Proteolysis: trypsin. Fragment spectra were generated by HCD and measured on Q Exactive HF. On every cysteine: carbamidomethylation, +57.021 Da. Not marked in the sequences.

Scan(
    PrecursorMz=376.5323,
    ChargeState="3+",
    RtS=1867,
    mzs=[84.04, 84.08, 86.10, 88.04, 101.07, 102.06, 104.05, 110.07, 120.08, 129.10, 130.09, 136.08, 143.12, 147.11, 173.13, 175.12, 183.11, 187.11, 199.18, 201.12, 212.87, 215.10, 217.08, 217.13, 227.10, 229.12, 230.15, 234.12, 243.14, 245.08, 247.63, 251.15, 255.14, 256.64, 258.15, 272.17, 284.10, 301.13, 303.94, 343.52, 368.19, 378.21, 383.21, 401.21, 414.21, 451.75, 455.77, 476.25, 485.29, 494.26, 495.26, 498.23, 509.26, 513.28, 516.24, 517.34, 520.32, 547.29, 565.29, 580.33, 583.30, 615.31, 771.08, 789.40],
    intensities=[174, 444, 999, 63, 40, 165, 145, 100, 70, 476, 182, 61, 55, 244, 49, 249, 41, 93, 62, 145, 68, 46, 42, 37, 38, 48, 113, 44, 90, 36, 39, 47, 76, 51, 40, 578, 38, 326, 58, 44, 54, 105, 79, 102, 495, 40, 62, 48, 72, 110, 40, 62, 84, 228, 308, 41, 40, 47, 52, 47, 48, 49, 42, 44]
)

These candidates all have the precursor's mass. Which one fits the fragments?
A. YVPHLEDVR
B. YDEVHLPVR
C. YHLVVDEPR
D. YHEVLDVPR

The answer is C, YHLVVDEPR. Compare the matched b and y ions: 1 for A, 1 for B, 8 for C and 3 for D.

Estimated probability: 99%
Peak annotations:
  175.12 y1
  272.17 y2
  401.21 y3
  516.24 y4
  615.31 y5
  301.13 b2
  414.21 b3
  513.28 b4
  255.14 y2-NH3
  383.21 y3-H2O
  498.23 y4-H2O
  485.29 a4
  187.11 int(VD-CO)
  215.10 int(VD)
  217.08 int(DE-CO)
  227.10 int(EP)
  245.08 int(DE)
  251.15 int(HL)
  84.04 imm(E-H2O)
  86.10 imm(L/I)
  88.04 imm(D)
  102.06 imm(E)
  110.07 imm(H)
  136.08 imm(Y)